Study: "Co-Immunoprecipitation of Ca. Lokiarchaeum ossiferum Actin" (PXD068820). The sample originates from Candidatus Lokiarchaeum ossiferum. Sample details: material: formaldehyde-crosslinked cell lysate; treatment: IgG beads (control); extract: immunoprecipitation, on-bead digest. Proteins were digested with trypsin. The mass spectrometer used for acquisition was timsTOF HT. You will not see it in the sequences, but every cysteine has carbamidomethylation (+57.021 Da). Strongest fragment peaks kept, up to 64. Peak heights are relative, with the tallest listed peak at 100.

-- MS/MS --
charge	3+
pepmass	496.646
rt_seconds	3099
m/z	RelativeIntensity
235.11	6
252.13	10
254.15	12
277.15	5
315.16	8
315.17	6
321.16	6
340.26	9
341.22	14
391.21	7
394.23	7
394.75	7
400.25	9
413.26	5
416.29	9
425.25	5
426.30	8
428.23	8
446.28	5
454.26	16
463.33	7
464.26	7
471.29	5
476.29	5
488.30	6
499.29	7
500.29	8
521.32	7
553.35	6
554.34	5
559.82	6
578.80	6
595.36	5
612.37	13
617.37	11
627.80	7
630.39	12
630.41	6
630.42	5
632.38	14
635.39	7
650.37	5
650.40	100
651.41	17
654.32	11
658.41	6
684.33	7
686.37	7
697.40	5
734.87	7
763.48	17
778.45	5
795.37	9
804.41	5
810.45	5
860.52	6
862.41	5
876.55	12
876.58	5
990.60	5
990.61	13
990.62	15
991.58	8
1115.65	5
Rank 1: IIASINLIPHGVLK
Probability correct: 0.90
Other contenders: none close
Formula: C70H122N18O17
Monoisotopic mass: 1486.9235 Da
Explained intensity: 30%
From protein: Peptidase M20 dimerisation domain-containing protein (NEF87_001006, A0ABY6HMS2)
Residues: 340-353
Species: Candidatus Lokiarchaeum
Peak identities: [(341.22, "internal INL"), (416.29, "y4"), (553.35, "y5"), (612.37, "b6"), (650.40, "y6"), (763.48, "y7"), (876.58, "y8"), (990.61, "y9")]